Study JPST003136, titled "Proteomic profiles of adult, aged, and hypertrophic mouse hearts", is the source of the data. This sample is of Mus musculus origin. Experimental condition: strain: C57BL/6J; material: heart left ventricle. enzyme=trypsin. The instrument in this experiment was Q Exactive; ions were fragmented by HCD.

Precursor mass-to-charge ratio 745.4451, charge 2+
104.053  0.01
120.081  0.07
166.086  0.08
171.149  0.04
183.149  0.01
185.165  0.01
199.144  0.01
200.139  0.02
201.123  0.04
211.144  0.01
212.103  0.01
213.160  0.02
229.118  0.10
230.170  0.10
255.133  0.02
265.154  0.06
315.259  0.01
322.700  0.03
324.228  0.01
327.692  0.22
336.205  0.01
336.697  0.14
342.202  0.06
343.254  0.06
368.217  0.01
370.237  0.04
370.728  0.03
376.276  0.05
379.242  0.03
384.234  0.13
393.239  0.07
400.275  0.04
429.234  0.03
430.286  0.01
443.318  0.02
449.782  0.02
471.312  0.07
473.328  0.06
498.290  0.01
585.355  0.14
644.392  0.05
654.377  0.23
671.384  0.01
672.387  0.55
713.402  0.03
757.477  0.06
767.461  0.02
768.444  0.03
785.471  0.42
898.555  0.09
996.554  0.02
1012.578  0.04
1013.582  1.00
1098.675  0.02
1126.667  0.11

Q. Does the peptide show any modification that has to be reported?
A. Reportable modification: yes; a TMT 6/10/11-plex tag on the N-terminus.

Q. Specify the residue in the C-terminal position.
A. The residue is phenylalanine (F).

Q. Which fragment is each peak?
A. y(1)+ +F = 166.09 | y(2)+ +V = 265.15 | b(1)+ +[TMT6plex]-L = 343.25 | b(2)+ +G = 400.28 | b(3)+ +A = 471.31 | b(4)+ +N = 585.36 | b(5)+ +S = 672.39 | b(6)+ +L = 785.47 | b(7)+ +L = 898.56 | b(8)+ +D = 1013.58 | b(9)+ +L = 1126.67 | b(5)-H2O+ = 654.38 | b(6)-H2O+ = 767.46 | b(6)-NH3+ = 768.44 | b(8)-NH3+ = 996.55 | a(1)+ = 315.26 | a(3)+ = 443.32 | a(5)+ = 644.39 | a(6)+ = 757.48 | a(9)+ = 1098.68 | VV-CO internal = 171.15 | LV-CO internal = 185.17 | VV internal = 199.14 | SL internal = 201.12 | LV internal = 213.16 | LD internal = 229.12 | LLD internal = 342.20 | SLLD internal = 429.23 | immonium F = 120.08 | cleaved tag = 230.17

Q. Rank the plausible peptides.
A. [TMT6plex]-LGANSLLDLVVF
ID confidence: 99%

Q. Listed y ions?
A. y1 and y2.

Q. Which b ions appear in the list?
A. b1, b2, b3, b4, b5, b6, b7, b8 and b9.

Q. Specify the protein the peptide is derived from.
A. Succinate dehydrogenase [ubiquinone] flavoprotein subunit, mitochondrial (Sdha, Q8K2B3), residues 452 to 463.

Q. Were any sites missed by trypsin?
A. It has none.